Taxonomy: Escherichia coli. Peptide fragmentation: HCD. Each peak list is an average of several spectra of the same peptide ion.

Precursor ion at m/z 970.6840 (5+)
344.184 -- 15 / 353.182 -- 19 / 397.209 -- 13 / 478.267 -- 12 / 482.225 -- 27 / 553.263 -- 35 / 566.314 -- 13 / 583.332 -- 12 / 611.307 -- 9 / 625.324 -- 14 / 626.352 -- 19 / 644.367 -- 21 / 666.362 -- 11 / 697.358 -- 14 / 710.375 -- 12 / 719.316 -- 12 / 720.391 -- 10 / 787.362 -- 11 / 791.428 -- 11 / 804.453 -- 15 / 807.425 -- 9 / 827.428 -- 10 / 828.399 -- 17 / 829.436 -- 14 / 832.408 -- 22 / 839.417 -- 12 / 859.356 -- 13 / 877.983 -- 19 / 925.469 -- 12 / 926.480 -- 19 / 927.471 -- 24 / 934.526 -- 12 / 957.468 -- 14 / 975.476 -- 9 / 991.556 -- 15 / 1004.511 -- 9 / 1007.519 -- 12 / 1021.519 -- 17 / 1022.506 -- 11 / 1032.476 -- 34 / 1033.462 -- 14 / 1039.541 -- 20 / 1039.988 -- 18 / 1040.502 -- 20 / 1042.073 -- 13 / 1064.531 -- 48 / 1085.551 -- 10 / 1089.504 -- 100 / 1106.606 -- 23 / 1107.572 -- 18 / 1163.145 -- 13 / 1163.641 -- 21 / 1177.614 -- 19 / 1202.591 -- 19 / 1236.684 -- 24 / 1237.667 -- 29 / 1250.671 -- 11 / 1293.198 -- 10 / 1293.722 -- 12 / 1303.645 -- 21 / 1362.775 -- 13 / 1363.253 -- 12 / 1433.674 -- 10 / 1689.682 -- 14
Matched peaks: b3 (353.182) | y4 (478.267) | b4 (482.225) | b5 (553.263) | y13-H2O^2+ (710.375) | y6 (720.391) | y7 (791.428) | b8 (957.468) | y10 (1064.531) | y11 (1177.614)
ID: Q(-17.03)IQEALQYAN(+0.98)QAQVTKPQIQQTQDVTQDTMFLLGSEALESMIK
Probability correct: 90%
Other possibilities: none
Mods: cyclisation to pyroglutamate on Q1 and deamidation on N10 | Calculated mass: 4848.3838 Da | Explained intensity: 18% | Order taken from the database: Q1-Q3, L6-Y8, A9-L32, G34-E36, L38-E39, S40-K43